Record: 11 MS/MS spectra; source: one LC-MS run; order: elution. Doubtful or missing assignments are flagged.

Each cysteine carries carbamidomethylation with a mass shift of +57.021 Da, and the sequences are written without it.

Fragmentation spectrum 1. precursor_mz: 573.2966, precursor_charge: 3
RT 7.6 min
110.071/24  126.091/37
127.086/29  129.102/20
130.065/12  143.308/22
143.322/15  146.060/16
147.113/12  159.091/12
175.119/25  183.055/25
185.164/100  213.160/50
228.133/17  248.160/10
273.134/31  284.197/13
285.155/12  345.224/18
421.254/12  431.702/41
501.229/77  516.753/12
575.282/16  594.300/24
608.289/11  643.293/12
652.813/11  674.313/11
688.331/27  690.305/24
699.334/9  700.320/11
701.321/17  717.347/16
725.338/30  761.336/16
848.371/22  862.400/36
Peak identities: 110.071 = imm(H), 129.102 = y1-H2O, 147.113 = y1, 185.164 = a2, 213.160 = b2, 248.160 = y2, 285.155 = VQG internal
Rank 1: VIVQGMTGATGM[+15.9949]K[+43.0058]HTK
Probability correct: 0.15
Not ruled out: VIVQGM[+15.9949]TGATGMK[+43.0058]HTK (0.10)
The site of the modification is ambiguous.

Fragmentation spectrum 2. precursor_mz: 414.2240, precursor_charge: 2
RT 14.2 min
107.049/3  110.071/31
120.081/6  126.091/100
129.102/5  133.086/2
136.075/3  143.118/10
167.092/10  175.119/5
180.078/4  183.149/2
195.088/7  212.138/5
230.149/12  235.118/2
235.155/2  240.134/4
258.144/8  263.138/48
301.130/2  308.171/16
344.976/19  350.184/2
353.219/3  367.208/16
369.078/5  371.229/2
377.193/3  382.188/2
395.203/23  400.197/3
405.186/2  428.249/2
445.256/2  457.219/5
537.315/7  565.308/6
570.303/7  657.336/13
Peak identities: 110.071 = imm(H), 120.081 = imm(F), 126.091 = imm(K(ac)-NH3), 143.118 = a1, 230.149 = a2, 240.134 = b2-H2O, 258.144 = b2, 263.138 = y2, 308.171 = IGH internal, 353.219 = b3-H2O, 371.229 = b3, 382.188 = y3-H2O, 395.203 = SIGH internal, 400.197 = y3, 428.249 = b4, 457.219 = y4, 537.315 = a5, 565.308 = b5, 570.303 = y5, 657.336 = y6
Rank 1: K[+42.0106]SIGHPF
Probability correct: 0.99
Not ruled out: none in contention
Chemical formula: C39H58N10O10; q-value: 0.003

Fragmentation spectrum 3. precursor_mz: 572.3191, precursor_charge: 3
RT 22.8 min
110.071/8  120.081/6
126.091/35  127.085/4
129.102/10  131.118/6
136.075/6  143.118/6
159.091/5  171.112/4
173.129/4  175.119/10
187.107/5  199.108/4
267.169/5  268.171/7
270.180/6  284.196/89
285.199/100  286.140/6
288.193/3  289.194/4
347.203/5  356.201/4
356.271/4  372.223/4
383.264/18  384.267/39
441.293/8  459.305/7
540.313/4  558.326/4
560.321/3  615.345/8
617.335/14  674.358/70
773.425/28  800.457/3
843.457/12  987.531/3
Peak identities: 129.102 = a1, 175.119 = y1, 270.180 = VGI internal, 286.140 = GID internal, 347.203 = y3, 356.201 = b7-NH3^2, 372.223 = b3, 540.313 = b5-H2O, 558.326 = b5, 615.345 = b6, 617.335 = y6, 674.358 = y7, 773.425 = y8, 843.457 = b8
Rank 1: [+43.0058]-IKSSVGIDVVGGNVATR
Probability correct: 0.65
Not ruled out: IK[+43.0058]SSVGIDVVGGNVATR (0.25)
The site of the modification is ambiguous.

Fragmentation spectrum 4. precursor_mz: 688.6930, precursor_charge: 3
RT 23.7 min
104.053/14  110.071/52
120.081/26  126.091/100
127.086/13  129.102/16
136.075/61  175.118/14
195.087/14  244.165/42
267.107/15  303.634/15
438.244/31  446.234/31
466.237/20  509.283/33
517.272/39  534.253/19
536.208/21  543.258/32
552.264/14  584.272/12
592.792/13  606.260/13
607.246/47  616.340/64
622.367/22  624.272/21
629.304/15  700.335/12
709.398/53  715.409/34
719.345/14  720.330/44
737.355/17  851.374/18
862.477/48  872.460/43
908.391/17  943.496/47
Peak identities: 110.071 = imm(H), 120.081 = imm(F), 175.118 = y1, 195.087 = HG internal, 267.107 = b2, 303.634 = b5-H2O^2, 446.234 = y4, 517.272 = y5, 543.258 = b10-H2O^2, 552.264 = b10^2, 592.792 = b11-H2O^2, 606.260 = b5-H2O, 607.246 = b5-NH3, 616.340 = y6, 624.272 = b5, 715.409 = y7, 862.477 = y8
Rank 1: EHADK[+43.0058]HGLATVFVVAPSSR
Probability correct: 0.85
Not ruled out: none in contention
Chemical formula: C90H142N28O28; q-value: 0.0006

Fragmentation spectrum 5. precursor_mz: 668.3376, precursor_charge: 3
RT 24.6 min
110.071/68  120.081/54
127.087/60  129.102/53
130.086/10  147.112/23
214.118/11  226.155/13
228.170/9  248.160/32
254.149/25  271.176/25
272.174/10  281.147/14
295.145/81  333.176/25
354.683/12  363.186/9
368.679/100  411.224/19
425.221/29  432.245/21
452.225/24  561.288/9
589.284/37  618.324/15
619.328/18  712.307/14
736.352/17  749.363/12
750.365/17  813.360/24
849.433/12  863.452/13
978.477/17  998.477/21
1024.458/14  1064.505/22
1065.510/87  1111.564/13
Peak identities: 110.071 = imm(H), 120.081 = imm(F), 129.102 = y1-H2O, 130.086 = y1-NH3, 147.112 = y1, 248.160 = y2, 295.145 = b5^2, 363.186 = y3, 368.679 = b6^2, 425.221 = b7^2, 452.225 = b4, 561.288 = a5, 589.284 = b5, 712.307 = y6, 736.352 = b6, 813.360 = y7, 849.433 = b7
Rank 1: HSNLHFIIGK[+42.0106]TSFDDTK via the M+1 peak
Probability correct: 0.99
Not ruled out: none in contention
Chemical formula: C90H136N24O28; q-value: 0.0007

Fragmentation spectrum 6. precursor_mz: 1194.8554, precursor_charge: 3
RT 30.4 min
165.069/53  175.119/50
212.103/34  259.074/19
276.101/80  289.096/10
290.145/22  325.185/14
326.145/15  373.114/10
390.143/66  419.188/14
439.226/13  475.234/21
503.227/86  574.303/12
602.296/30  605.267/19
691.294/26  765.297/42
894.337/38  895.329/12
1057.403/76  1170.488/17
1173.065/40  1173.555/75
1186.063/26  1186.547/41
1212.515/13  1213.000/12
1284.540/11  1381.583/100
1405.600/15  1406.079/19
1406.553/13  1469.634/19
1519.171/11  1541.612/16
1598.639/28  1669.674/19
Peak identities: 175.119 = y1, 212.103 = b2-CH4SO, 259.074 = b2-NH3, 276.101 = b2, 289.096 = CQ internal, 290.145 = y2, 325.185 = PNI internal, 326.145 = b3-CH4SO, 373.114 = b3-NH3, 390.143 = b3, 419.188 = y3, 439.226 = b4-CH4SO, 475.234 = a4, 503.227 = b4, 574.303 = a5, 602.296 = b5, 605.267 = y4, 691.294 = y10^2, 765.297 = y5, 894.337 = y6, 1057.403 = y7, 1170.488 = y8, 1284.540 = y9, 1381.583 = y10, 1541.612 = y11, 1598.639 = y12, 1669.674 = y13
Rank 1: M[+15.9949]QNLVK[+42.0106]SEGLHTVCQEAGCPNIYECWEDR via the M+1 peak
Probability correct: 0.70
Not ruled out: M[+15.9949]QNLVK[+42.0106]SEGLHTVCQ[+0.9840]EAGCPNIYECWEDR (0.30)
The extra dalton could be deamidation or an isotope peak.

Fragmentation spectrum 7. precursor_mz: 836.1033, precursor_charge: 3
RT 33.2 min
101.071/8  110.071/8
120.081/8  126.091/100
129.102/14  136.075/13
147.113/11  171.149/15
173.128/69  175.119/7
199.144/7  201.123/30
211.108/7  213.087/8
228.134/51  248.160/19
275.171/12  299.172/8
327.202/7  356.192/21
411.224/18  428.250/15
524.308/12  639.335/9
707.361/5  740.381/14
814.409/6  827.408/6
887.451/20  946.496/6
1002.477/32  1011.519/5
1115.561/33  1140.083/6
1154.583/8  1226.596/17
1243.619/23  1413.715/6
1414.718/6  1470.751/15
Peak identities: 110.071 = imm(H), 126.091 = imm(K(ac)-NH3), 136.075 = imm(Y), 171.149 = a2, 175.119 = y1, 199.144 = b2, 707.361 = y13^2, 1011.519 = y18^2, 1413.715 = y13, 1414.718 = y13 isotope
Rank 1: VVGEVMGK[+42.0106]LHPHGDASIYDALVR via the M+1 peak
Probability correct: 0.55
Not ruled out: AVGTVTAHAALTEGRVLQTSAHCR (0.05)
More than one sequence is compatible with the scan.

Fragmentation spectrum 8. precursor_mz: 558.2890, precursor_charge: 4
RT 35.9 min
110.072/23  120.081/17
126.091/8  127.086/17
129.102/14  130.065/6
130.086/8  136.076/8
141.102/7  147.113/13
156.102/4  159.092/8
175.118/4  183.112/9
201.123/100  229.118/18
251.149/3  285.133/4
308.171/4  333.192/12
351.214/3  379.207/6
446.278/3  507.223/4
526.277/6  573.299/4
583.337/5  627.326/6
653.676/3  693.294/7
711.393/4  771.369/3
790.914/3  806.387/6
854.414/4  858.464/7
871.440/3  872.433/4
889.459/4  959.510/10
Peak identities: -
Rank 1: unidentified

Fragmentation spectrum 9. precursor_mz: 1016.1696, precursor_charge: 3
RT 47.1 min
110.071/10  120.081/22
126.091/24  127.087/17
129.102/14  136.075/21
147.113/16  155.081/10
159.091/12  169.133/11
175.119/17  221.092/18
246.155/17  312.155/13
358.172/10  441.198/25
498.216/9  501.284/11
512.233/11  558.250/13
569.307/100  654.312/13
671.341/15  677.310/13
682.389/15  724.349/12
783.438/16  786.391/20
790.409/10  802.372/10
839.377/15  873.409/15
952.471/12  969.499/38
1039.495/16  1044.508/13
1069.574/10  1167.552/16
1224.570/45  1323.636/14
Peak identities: 126.091 = imm(K(ac)-NH3), 136.075 = imm(Y), 159.091 = imm(W), 175.119 = y1, 246.155 = y2, 312.155 = PVD internal, 358.172 = y3-NH3, 441.198 = PVDE internal, 512.233 = PVDEA internal, 569.307 = y5, 682.389 = y6, 783.438 = y7, 790.409 = b6, 952.471 = y9-NH3, 969.499 = y9
Rank 1: VYDWLLGGK[+42.0106]DNYPVDEAVGETLPPEAR via the M+1 peak
Probability correct: 0.90
Not ruled out: none in contention
Chemical formula: C138H205N33O45; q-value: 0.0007

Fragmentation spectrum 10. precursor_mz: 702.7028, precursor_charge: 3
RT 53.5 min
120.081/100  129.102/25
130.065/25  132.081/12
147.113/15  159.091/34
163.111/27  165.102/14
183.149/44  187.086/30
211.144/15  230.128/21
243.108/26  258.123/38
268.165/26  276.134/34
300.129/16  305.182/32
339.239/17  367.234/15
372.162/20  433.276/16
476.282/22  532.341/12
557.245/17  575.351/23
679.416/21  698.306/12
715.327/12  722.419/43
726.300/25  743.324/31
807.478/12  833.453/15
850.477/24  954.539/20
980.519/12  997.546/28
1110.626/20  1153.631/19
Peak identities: 120.081 = imm(F), 129.102 = y1-H2O, 147.113 = y1, 159.091 = imm(W), 183.149 = PI-CO internal, 211.144 = PI internal, 230.128 = a2, 243.108 = NQ internal, 258.123 = b2, 268.165 = PIG internal, 276.134 = FQ internal, 300.129 = NQG internal, 305.182 = y3, 367.234 = PIGV internal, 372.162 = b3, 476.282 = y4, 557.245 = b5, 575.351 = y5, 715.327 = a6, 722.419 = y6, 726.300 = b6-NH3, 743.324 = b6, 833.453 = y7-NH3, 850.477 = y7, 980.519 = y8-NH3, 997.546 = y8, 1153.631 = y10
Rank 1: AWNQGWPIGVFQFVK[+43.0058]SAK
Probability correct: 0.90
Not ruled out: none in contention
Chemical formula: C101H144N26O24; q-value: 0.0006

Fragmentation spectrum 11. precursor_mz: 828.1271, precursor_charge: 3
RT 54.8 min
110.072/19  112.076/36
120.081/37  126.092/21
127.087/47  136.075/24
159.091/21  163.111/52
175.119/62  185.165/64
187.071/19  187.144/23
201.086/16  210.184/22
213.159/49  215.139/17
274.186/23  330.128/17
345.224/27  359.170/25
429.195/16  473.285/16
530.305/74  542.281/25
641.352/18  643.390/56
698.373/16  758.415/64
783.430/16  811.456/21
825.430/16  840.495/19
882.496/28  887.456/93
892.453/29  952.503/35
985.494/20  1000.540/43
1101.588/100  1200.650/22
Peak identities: 110.072 = imm(H), 120.081 = imm(F), 126.092 = imm(K(ac)-NH3), 840.495 = b8, 952.503 = y8
Rank 1: FPK[+42.0106]GVVLGIAPFNFPLNLCAHK via the M+1 peak
Probability correct: 0.50
Not ruled out: none in contention

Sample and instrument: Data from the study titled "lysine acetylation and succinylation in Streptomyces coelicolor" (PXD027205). The sample under study is from Streptomyces coelicolor. The sample: strain: M145; material: mycelium cells; medium: TSB with 50 mM glucose; time: log phase, 2 days. Digestion of the proteins employed trypsin. Spectra were recorded on Q Exactive HF-X using HCD fragmentation.